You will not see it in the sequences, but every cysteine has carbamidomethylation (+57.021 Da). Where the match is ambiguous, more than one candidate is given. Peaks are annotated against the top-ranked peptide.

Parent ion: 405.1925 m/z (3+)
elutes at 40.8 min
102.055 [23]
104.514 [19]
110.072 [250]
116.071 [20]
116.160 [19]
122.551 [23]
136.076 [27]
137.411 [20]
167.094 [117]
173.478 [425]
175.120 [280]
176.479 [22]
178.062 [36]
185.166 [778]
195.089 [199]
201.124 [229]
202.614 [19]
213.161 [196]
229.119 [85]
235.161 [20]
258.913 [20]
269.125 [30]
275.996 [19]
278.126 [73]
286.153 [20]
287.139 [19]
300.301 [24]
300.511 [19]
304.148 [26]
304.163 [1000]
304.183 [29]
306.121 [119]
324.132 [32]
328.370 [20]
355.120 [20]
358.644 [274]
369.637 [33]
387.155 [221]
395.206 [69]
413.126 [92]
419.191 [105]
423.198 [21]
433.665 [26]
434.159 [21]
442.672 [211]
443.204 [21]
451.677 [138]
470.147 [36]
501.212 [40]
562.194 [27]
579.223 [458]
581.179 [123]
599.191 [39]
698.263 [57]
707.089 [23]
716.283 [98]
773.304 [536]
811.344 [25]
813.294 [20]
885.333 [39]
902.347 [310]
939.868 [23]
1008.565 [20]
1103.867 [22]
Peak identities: 175.120 y1; 304.163 y2; 419.191 y3; 579.223 y4; 716.283 y5; 358.644 y5 2+; 773.304 y6; 387.155 y6 2+; 902.347 y7; 451.677 y7 2+; 501.212 y8 2+; 213.161 b2; 286.153 y2-H2O; 287.139 y2-NH3; 562.194 y4-NH3; 442.672 y7-H2O 2+; 185.166 a2; 167.094 int(GH-CO); 195.089 int(GH); 201.124 int(VE-CO); 229.119 int(VE); 306.121 int(EGH-H2O); 324.132 int(EGH); 355.120 int(GHC); 413.126 int(HCD); 423.198 int(VEGH); 470.147 int(GHCD); 102.055 E immonium; 110.072 H immonium
Proposed peptides: {"VLVEGHCDER": 0.99}
Modified residues: only the fixed ones | Chemical formula: C49H80N16O18S | Calculated monoisotopic mass: 1212.5557 Da | Mass error: -0.0 ppm | Intensity explained: 80% | Cleavages seen: 8 of 9 | Species: Nitratidesulfovibrio vulgaris | Order not shown by the fragments: V1-L2

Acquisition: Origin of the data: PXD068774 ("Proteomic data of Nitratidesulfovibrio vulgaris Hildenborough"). The sample derives from Nitratidesulfovibrio vulgaris str. Hildenborough. The proteins were cleaved with trypsin. Instrument used: Orbitrap Fusion. Fragmentation used: HCD.